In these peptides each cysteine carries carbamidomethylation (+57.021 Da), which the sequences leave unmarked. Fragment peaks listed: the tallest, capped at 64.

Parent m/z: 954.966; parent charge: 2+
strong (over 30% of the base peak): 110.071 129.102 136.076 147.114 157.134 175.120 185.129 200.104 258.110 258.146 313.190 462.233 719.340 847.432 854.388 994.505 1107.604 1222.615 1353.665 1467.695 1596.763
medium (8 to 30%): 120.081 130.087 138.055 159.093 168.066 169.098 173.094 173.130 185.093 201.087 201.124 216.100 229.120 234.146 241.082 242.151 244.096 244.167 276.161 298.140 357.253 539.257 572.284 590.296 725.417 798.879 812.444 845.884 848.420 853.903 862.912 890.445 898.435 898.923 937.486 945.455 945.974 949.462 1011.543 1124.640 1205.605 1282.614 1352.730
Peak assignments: 147.114 y_1 +K; 276.161 y_2 +E; 462.233 y_3 +W; 590.296 y_4 +Q; 719.340 y_5 +E; 847.432 y_6 +K; 994.505 y_7 +F; 1107.604 y_8 +L; 1222.615 y_9 +D; 1353.665 y_10 +M; 1467.695 y_11 +N; 1596.763 y_12 +E; 798.879 y_12++; 862.912 y_13++ +Q; 898.435 y_14++ +A; 185.129 b_2 +LA; 313.190 b_3 +Q; 129.102 y_1-H2O; 130.087 y_1-NH3; 258.146 y_2-H2O; 572.284 y_4-H2O; 1205.605 y_9-NH3; 853.903 y_13-H2O++; 854.388 y_13-NH3++; 539.257 b_5-NH3; 157.134 a_2; 945.974 parent-H2O++; 200.104 int AQ; 201.124 int DL-CO; 216.100 int EN-CO; 229.120 int DL; 244.096 int EN; 258.110 int QE; 120.081 imm(F); 159.093 imm(W)
Peptide: LAQENMDLFKEQWEK
Assignment confidence: 0.99
Alternatives: none close
Elemental formula: C85H129N21O27S | Explained intensity: 67% | Cleavages seen: 14 of 14 | Protein match: Catenin alpha-1 (CTNNA1, P35221) | Position in protein: 479-493

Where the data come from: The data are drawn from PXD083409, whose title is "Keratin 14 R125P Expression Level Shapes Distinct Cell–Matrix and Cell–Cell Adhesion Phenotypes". Sample organism: Homo sapiens. Recorded for this sample: material: integrin adhesion complexes from keratinocytes; time: 72 h culture; extract: DTBP-crosslinked integrin adhesion complex isolation, in-gel trypsin digestion. The peptides come from proteins digested with trypsin. Acquisition was done on Q Exactive HF.